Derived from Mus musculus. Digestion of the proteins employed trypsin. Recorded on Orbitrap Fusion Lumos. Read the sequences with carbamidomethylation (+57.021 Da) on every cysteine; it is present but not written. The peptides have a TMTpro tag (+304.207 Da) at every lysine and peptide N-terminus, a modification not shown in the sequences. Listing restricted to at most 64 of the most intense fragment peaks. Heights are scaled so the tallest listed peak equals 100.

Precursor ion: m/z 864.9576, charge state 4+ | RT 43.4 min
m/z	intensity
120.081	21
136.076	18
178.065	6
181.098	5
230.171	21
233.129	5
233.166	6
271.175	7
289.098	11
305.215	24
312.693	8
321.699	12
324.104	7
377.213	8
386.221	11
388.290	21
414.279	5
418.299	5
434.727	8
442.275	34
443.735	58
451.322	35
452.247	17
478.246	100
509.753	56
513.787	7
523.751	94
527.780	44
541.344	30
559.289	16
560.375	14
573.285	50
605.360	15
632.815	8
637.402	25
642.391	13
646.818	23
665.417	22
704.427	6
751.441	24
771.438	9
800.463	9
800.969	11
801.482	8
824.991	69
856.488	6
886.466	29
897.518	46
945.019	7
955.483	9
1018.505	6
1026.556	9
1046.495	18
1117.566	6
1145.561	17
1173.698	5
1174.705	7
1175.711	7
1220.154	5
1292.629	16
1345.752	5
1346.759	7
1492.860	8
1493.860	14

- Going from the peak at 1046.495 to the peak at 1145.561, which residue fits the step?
  gap=99.066; residue=valine (V); residue mass=99.068

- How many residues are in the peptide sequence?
  Its length is 20 residues.

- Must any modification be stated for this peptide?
  No.

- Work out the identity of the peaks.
  120.081 immonium F, 136.076 immonium Y, 271.175 b2 2+, 289.098 internal CQ, 305.215 cleaved tag, 312.693 b3-H2O 2+, 321.699 b3 2+, 324.104 internal YC, 377.213 b4-H2O 2+, 386.221 b4 2+, 414.279 a1, 434.727 b5-H2O 2+, 442.275 b1, 443.735 b5 2+, 451.322 y1, 523.751 b6 2+, 541.344 b2, 573.285 b7 2+, 605.360 internal GDK, 637.402 y2, 642.391 b3, 646.818 b8 2+, 665.417 y5 2+, 704.427 internal VGDK, 751.441 y7 2+, 771.438 b4, 800.463 y3, 800.969 y8 2+, 856.488 y9-NH3 2+, 886.466 b5, 897.518 y4, 945.019 y10 2+, 1018.505 a6, 1026.556 y11 2+, 1046.495 b6, 1117.566 a7, 1145.561 b7, 1292.629 b8

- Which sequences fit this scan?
  HVTEDCVFIYCQVGDKPYWK
Confidence in the match: 99%
Lower-ranked matches: none

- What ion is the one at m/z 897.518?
  m/z 897.518 is labelled y4, which refers to the last 4 residues (PYWK), charge 1+.

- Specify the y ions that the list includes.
  y1, y2, y3, y4, y5, y7, y8, y10 and y11.